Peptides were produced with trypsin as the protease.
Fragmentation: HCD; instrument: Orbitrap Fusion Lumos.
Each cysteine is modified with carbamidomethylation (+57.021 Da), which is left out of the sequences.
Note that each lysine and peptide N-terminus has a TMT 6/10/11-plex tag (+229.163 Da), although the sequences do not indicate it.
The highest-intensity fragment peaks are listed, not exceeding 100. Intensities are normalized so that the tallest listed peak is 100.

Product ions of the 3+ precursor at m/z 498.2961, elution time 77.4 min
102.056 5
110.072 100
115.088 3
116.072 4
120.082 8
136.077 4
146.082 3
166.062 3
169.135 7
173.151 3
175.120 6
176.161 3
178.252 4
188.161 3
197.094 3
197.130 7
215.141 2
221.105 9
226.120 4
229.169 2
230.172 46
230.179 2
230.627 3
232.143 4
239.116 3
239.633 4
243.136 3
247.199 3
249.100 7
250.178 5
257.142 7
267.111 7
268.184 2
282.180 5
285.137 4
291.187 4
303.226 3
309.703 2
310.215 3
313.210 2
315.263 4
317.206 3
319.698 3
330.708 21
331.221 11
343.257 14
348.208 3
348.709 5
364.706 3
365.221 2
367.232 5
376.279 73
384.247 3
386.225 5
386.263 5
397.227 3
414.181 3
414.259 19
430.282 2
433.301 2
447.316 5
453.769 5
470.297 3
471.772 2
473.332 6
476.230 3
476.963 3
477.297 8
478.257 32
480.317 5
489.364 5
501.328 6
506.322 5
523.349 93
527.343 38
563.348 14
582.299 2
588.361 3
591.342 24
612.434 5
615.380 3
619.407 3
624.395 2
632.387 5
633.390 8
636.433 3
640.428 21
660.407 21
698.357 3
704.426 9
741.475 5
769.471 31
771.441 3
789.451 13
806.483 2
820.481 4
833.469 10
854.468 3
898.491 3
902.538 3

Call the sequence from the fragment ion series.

Precursor (3+) at m/z 498.2961: neutral mass 1491.866 Da.

y series, read from the C-terminus, beginning at water plus a proton (19.018):
y1 376.279: +357.261 = K(+229.16)
y2 523.349: +147.070 = F
y3 660.407: +137.058 = H
y4 789.451: +129.044 = E
y5 902.538: +113.087 = L/I
Between the last y ion and the whole peptide (MH+): 590.34 = residues left unassigned

Series: b; read from: N-terminus; start: a proton (1.007):
b1 331.221: +330.214 = T with the terminal +229.16
b2 478.257: +147.036 = M(+15.99)
b3 591.342: +113.085 = L/I
b4 704.426: +113.084 = L/I
b5 833.469: +129.043 = E
Mass difference, last b ion to MH+ minus H2O: 641.39 = residues left unassigned

So the match is TM[+15.9949]IIEHFK, and its mass works out to 1491.853 Da. The mass differences alone cannot distinguish L from I.

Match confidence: confident
Identified fragments: 102.056 (immonium E), 110.072 (immonium H), 120.082 (immonium F), 215.141 (internal IE-CO), 230.172 (tag ion), 239.116 (internal EH-CO), 243.136 (internal IE), 249.100 (internal EH-H2O), 257.142 (internal HF-CO), 267.111 (internal EH), 285.137 (internal HF), 303.226 (a1), 330.708 (y3^2), 331.221 (b1), 376.279 (y1), 386.225 (y4-H2O^2), 414.181 (internal EHF), 414.259 (b2-CH4SO), 476.963 (precursor-CH4SO^3), 478.257 (b2), 506.322 (y2-NH3), 523.349 (y2), 527.343 (b3-CH4SO), 563.348 (a3), 591.342 (b3), 640.428 (b4-CH4SO), 660.407 (y3), 704.426 (b4), 769.471 (b5-CH4SO), 771.441 (y4-H2O), 789.451 (y4), 833.469 (b5), 902.538 (y5)